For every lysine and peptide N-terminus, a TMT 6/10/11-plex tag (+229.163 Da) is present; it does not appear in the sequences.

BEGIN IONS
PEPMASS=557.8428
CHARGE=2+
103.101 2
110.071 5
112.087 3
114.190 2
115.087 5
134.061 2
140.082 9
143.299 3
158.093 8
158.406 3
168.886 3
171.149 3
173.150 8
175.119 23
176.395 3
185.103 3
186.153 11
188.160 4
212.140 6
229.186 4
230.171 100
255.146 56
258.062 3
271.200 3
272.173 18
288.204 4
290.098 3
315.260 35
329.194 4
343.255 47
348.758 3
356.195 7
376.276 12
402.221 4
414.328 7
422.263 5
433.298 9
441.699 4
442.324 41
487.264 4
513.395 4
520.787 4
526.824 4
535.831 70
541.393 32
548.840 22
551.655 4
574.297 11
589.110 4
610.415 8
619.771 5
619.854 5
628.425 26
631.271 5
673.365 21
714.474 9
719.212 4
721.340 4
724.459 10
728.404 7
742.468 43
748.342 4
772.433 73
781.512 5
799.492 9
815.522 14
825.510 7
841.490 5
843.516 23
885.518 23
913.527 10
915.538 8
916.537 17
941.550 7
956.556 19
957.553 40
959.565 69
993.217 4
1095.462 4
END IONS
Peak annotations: 112.087: Imm-R-17, 158.093: y1-17, 175.119: y1, 230.171: whole tag, 255.146: y2-17, 272.173: y2, 315.260: a1, 343.255: b1, 356.195: y3-17, 414.328: a2, 442.324: b2, 487.264: y4, 513.395: a3, 541.393: b3, 548.840: parent-18^2, 574.297: y5, 610.415: b4-18, 628.425: b4, 673.365: y6, 714.474: a5, 724.459: b5-18, 742.468: b5, 772.433: y7, 815.522: a6, 825.510: b6-18, 843.516: b6
Assignment: IVVSNTPR, probability 99%
Elemental formula: C46[13C]4H88N13[15N]O14; Calculated monoisotopic mass: 1113.6709 Da; Precursor mass error: +0.1 ppm; Matched intensity: 58%; Cleavages seen: 7 of 7; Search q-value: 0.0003; Protein match: Stalled ribosome sensor GCN1 (GCN1, A0A8C0PIM7); Position in protein: 2013-2020; Protein's organism: Canis lupus; Residues whose order the peaks leave open: none

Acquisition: Derived from Canis lupus familiaris. Proteins were digested with trypsin. MS instrument: Orbitrap Fusion Lumos.